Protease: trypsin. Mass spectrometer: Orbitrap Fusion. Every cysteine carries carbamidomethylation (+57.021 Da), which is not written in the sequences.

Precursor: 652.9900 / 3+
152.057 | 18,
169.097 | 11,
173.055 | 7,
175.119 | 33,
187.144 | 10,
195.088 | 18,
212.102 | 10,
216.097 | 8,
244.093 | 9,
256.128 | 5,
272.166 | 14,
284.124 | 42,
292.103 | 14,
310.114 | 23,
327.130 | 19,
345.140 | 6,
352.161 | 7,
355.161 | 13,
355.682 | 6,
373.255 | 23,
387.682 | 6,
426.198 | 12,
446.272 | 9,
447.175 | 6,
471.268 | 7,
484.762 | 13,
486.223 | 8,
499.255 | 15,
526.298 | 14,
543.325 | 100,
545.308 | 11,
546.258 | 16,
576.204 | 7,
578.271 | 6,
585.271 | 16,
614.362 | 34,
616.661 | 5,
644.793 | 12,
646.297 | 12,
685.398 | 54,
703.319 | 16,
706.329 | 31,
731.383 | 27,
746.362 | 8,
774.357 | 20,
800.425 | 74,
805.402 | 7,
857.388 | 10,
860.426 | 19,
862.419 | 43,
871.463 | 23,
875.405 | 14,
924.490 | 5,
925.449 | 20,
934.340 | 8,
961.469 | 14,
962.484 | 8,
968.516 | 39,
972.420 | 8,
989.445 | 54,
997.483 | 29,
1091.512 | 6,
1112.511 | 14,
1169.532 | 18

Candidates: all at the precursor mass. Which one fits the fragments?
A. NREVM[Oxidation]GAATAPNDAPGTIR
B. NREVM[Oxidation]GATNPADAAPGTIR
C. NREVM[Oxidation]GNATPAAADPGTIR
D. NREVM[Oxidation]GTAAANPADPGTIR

B

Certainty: near certain
Peak identities: 175.119 -> y1 | 446.272 -> y4 | 543.325 -> y5 | 272.166 -> y5(2+) | 614.362 -> y6 | 685.398 -> y7 | 800.425 -> y8 | 871.463 -> y9 | 968.516 -> y10 | 484.762 -> y10(2+) | 646.297 -> b5 | 703.319 -> b6 | 352.161 -> b6(2+) | 774.357 -> b7 | 387.682 -> b7(2+) | 875.405 -> b8 | 989.445 -> b9 | 526.298 -> y5-NH3 | 857.388 -> b8-H2O | 925.449 -> b9-CH4SO | 972.420 -> b9-NH3 | 486.223 -> b9-H2O(2+) | 746.362 -> a7 | 169.097 -> internal PA | 212.102 -> internal NP | 216.097 -> internal TN | 256.128 -> internal PGT | 284.124 -> internal PAD | 355.161 -> internal PADA | 426.198 -> internal PADAA
Probable second peptide in the scan: HGDHEWGDVVR [z=2] - 195.088 -> b2 | 310.114 -> b3 | 373.255 -> y3 | 447.175 -> b4 | 545.308 -> y5 | 731.383 -> y6 | 860.426 -> y7 | 934.340 -> b8 | 997.483 -> y8 | 1112.511 -> y9 | 1169.532 -> y10